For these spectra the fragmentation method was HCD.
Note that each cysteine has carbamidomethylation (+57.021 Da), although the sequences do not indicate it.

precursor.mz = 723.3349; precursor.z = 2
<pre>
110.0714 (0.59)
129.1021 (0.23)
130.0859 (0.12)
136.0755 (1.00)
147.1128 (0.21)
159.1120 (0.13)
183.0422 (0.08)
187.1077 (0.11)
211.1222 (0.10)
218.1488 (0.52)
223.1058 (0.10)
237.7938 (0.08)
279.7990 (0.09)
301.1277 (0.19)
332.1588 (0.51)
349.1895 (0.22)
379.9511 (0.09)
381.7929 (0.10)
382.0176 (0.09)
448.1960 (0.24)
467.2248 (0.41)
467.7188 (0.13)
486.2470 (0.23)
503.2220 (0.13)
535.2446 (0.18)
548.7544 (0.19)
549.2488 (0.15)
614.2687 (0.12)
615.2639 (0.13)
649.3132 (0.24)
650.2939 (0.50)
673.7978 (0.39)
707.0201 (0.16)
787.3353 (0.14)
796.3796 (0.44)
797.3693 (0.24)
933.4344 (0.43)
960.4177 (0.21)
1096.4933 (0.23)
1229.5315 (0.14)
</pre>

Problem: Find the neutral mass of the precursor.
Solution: Taking the proton mass 1.00728 off the m/z and then multiplying by 2 gives 1444.655 Da.

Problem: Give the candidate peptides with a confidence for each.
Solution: VSYYHFYHMAK (high)

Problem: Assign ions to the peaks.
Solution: 110.0714 imm H, 129.1021 y1-H2O, 130.0859 y1-NH3, 136.0755 imm Y, 147.1128 y1, 159.1120 a2, 187.1077 b2, 218.1488 y2, 301.1277 int. YH, 332.1588 b3-H2O, 349.1895 y3, 448.1960 int. YHF, 467.2248 y7 2+, 486.2470 y4, 548.7544 y8 2+, 549.2488 b8 2+, 649.3132 y5, 650.2939 b5, 673.7978 y10 2+, 796.3796 y6, 797.3693 b6, 933.4344 y7, 960.4177 b7, 1096.4933 y8

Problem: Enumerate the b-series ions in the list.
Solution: b2, b5, b6, b7 and b8.

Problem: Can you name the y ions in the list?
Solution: y1, y2, y3, y4, y5, y6, y7, y8 and y10.

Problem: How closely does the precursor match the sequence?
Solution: Theory gives m/z 723.3372; the error is then -3.1 ppm.

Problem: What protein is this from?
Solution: Sulfotransferase 1A1 (SULT1A1, P50225), residues 137 to 147 (not unique: other genes encoding it, 1).